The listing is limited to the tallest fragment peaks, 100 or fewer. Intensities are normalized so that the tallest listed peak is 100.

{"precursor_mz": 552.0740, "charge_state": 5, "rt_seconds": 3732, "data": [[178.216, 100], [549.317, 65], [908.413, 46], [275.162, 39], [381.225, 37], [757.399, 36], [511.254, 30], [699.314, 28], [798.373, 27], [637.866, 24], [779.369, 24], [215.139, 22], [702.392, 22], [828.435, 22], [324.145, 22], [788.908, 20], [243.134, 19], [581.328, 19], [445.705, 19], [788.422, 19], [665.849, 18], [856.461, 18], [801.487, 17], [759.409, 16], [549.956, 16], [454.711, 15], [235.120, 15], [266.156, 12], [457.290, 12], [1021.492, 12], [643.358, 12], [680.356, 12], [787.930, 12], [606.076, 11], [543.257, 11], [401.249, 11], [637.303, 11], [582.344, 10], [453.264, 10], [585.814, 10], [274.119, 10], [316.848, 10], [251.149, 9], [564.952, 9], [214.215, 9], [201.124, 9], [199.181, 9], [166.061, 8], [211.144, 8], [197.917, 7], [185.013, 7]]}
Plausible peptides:
1) M[Oxidation]PLK[GG]TLHPLLEDGC[Carbamidomethyl]IEDDPAPHK 0.90
Mods: oxidation on M1, a diglycine remnant of ubiquitin on K4 and carbamidomethylation on C14
Elemental formula: C119H190N32O39S2
Calculated monoisotopic mass: 2755.3309 Da
Precursor error: +1.0 ppm
Bond coverage: 9 of 22
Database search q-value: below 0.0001
Source protein: E3 ubiquitin-protein ligase RNF213 (RNF213, Q63HN8)
Location: 2855-2877
Species: Homo sapiens
Residues the ladder does not order: M1-L9, D12-G13, P19-A20, P21-K23
Labelled peaks: y5^2 (275.162), y3 (381.225), y8-18^2 (445.705), y8^2 (454.711), y9^2 (511.254), y5 (549.317), b9^2 (581.328), b10^2 (637.866), b11^2 (702.392), y7 (779.369), b13^2 (788.422), y8 (908.413), y9 (1021.492)
Apparently also in the isolation window: HWPFMVVNDAGRPK, charge 3, m/z 551.95; its peaks: b2 (324.145), y4 (457.290), y6 (643.358), b5 (699.314), y7 (757.399), y8 (856.461)

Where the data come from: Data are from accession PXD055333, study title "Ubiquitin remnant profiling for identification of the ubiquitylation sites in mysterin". The sample originates from Homo sapiens. Conditions of this sample: strain: HEK293T; material: cells; genotype: mysterin RZ finger mutant (H4509A) overexpression; extract: K-ε-GG ubiquitin remnant peptide enrichment. The protease used was trypsin. For these measurements the instrument was Orbitrap Fusion Lumos and fragmentation was done by HCD.